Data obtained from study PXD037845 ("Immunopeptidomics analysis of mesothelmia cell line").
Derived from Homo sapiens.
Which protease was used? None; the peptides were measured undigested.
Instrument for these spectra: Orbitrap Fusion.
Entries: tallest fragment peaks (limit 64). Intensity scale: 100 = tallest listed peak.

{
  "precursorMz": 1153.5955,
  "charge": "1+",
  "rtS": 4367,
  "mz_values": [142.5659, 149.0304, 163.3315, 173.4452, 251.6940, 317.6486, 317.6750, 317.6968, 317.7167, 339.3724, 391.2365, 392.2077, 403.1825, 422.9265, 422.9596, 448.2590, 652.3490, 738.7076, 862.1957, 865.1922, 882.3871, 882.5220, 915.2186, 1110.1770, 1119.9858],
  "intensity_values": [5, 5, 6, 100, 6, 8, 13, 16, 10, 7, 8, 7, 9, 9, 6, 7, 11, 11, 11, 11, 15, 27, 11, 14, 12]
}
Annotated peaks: {"y3 +MLK": 391.2365, "y4 +G": 448.2590, "y6 +GF": 652.3490, "b4": 403.1825}
Proposed peptide: SISDVGFGMLK
Confidence: 90%
Modifications: none
Formula: C51H84N12O16S
Precursor mass error: +2.9 ppm
Intensity explained: 10%
Species: Homo sapiens
Measured neutral mass: 1152.588 Da